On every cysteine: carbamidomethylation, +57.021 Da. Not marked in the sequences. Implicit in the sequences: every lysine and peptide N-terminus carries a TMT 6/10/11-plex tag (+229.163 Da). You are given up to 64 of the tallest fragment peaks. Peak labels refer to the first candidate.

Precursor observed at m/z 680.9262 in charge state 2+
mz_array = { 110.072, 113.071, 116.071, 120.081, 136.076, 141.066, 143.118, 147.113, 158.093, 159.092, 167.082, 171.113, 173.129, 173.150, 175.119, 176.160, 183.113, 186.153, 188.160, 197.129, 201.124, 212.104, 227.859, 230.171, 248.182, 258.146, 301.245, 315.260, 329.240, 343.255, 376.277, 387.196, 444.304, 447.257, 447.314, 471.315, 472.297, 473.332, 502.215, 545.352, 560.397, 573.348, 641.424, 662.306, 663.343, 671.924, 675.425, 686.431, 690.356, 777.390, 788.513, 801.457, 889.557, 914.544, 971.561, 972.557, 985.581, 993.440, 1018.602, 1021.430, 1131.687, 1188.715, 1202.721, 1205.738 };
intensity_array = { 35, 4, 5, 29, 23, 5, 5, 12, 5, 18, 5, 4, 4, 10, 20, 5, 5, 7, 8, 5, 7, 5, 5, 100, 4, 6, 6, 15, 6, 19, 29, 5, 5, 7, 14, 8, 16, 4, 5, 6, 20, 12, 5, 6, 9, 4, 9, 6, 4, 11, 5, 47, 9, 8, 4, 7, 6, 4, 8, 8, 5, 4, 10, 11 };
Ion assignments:
- cleaved tag, 230.171
- b5, 801.457
- y1, 376.277
- y3, 560.397
- b1, 343.255
- b2, 472.297
- a1, 315.260
- y2, 447.314
- b3, 573.348
- y4, 675.425
- y6, 889.557
- b6, 914.544
- y7, 1018.602
- b7, 985.581
- a3, 545.352
- b4, 686.431
- a2, 444.304
- y5, 788.513
- prec-H2O++, 671.924
Best candidate: LETLDLAK, probability 99%
Chemical formula: C56[13C]8H111N11[15N]2O18
Precursor mass error: -0.0 ppm
Precursor neutral mass: 1359.838 Da
Order not shown by the fragments: none

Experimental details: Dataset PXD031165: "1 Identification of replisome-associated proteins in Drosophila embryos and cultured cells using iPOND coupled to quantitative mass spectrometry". Sample: Drosophila melanogaster. Experimental condition: extract: iPOND streptavidin pull-down of EdU-labelled nascent chromatin; multiplexed conditions: EdU pulse and thymidine chase replicates. Enzyme used for proteolysis: trypsin. Fragmentation | HCD.